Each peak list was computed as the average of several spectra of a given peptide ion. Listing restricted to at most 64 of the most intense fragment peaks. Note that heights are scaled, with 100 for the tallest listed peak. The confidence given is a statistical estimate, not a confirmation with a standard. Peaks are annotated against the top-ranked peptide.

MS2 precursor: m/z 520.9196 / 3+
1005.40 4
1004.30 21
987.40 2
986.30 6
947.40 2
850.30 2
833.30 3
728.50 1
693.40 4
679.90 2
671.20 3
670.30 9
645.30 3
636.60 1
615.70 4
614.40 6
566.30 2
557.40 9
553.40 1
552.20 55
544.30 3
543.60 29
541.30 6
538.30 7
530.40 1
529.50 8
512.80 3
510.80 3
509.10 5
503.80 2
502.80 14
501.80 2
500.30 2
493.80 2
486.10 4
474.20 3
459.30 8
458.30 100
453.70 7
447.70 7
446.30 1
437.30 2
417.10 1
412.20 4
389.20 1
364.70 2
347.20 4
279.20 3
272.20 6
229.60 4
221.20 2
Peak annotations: 272.20 -> y2 +PR, 458.30 -> y3 +W, 557.40 -> y4 +V, 279.20 -> y4^2+, 614.40 -> y5 +G, 728.50 -> y6 +N, 510.80 -> y8^2+ +EY, 412.20 -> b4, 541.30 -> b5 +E, 670.30 -> b6 +E, 833.30 -> b7 +Y, 947.40 -> b8 +N, 474.20 -> b8^2+, 1004.30 -> b9 +G, 502.80 -> b9^2+, 552.20 -> b10^2+ +V, 645.30 -> b11^2+ +W, 566.30 -> y9-H2O^2+, 679.90 -> y11-H2O^2+, 543.60 -> b10-H2O^2+, 459.30 -> y3 iso1, 671.20 -> b6 iso1, 1005.40 -> b9 iso1
Top hit: SPQVEEYNGVWPR (almost certain, 99%)
Modified residues: none
Chemical formula: C70H101N19O22
Intensity explained: 77%
Backbone bonds with an ion: 8 of 12
Protein match: Vitellogenin-2 (VTG2, P02845)
Protein positions: 74-86
Stretches of unproven order: S1-V4, P12-R13

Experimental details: Organism of origin: Gallus gallus. Acquired with CID fragmentation. The fragment scans are low resolution (about ±0.5 m/z).